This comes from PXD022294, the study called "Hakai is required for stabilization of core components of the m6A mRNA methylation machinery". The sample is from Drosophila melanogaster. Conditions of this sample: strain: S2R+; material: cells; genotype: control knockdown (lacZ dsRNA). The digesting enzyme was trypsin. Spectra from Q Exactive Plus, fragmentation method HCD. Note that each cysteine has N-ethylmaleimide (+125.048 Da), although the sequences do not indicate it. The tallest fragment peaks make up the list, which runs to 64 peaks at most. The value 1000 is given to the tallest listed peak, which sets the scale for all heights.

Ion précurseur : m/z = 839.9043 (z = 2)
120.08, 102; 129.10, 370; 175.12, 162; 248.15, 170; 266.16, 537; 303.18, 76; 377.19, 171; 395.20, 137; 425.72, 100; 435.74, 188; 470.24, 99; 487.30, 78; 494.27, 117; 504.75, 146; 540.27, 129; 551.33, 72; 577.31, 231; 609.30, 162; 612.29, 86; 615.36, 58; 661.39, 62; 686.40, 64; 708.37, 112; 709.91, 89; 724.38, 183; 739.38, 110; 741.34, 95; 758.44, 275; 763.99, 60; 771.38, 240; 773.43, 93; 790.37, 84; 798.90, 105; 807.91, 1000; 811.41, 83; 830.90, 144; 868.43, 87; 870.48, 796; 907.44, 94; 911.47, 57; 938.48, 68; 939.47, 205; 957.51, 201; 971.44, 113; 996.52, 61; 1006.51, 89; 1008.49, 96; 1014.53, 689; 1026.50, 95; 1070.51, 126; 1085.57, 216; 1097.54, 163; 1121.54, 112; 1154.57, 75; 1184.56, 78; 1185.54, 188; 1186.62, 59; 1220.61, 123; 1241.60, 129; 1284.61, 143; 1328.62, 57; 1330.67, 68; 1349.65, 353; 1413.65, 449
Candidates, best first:
#1 HKEVDVMVNFASM[Oxidation]R	near certain, 98%
Molecular formula: C71H115N21O22S2
Intensity explained: 47%
Cleavages seen: 8 of 13
Precursor neutral mass: 1677.794 Da
Explained peaks:
prec-CH4SO^2+	807.91
b2	266.16
y12	1413.65
y12-CH4SO	1349.65
y13^2+	771.38
y10	1185.54
b3-H2O	377.19
b2-H2O	248.15
b5	609.30
y1	175.12
prec-H2O^2+	830.90
y11	1284.61
b3	395.20
y9	1070.51
y11-CH4SO	1220.61
b4	494.27
y8	971.44
b6	708.37
y10-CH4SO	1121.54
y13-CH4SO^2+	739.38
imm. F	120.08
y6	741.34
y8-CH4SO	907.44
y9-CH4SO	1006.51
b8	938.48
Probable second peptide in the scan: RYSAVFSGASASGSTAGSPSAQALQR (3+, m/z 838.75): y2 303.18, y4 487.30, b5 577.31, y5 615.36, y6 686.40, b6 724.38, y7 773.43, b7 811.41, b8 868.43, y8 870.48, b9 939.47, y9 957.51, y10 1014.53, b10 1026.50, y11 1085.57, b11 1097.54, b12 1184.56, y12 1186.62, b13 1241.60, b14 1328.62, y14 1330.67